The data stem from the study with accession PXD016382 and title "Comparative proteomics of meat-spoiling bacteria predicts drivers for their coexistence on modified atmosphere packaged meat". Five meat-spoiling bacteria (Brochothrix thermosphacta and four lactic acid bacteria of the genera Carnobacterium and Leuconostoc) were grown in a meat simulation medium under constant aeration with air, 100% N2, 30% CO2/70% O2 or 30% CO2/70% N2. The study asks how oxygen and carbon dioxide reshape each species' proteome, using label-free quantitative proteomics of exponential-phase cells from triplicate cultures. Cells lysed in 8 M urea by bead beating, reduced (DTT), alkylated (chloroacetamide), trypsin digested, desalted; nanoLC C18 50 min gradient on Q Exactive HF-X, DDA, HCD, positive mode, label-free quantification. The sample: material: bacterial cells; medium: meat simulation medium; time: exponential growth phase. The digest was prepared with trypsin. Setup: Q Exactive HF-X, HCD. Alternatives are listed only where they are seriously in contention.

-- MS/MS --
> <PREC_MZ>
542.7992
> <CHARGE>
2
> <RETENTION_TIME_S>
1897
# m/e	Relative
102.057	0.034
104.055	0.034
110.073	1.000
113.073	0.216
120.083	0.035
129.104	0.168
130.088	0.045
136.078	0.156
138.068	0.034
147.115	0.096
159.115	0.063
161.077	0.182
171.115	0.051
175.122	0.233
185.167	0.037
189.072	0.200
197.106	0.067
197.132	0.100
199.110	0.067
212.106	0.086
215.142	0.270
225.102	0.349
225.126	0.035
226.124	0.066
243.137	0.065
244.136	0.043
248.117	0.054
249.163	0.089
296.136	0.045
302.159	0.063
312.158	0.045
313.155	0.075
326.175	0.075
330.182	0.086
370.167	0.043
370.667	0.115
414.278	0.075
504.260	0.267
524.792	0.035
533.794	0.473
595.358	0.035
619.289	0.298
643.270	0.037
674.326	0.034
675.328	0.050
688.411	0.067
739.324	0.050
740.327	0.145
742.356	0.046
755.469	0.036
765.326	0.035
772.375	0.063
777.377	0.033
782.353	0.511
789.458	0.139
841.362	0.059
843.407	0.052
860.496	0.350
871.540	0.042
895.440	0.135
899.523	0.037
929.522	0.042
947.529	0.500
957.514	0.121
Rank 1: HSATSALLER, probability 65%; or HSATASLLER, probability 35%
More than one sequence is compatible with the scan.
Measured neutral mass: 1083.584 Da
Ions assigned under the best match: y_1 (175.12), y_6 (688.41), y_7 (789.46), y_8 (860.50), y_9 (947.53), b_2 (225.10), b_3 (296.14), y_9-H2O (929.52), a_2 (197.11), prec-H2O²⁺ (533.79), immonium E (102.06), immonium H (110.07)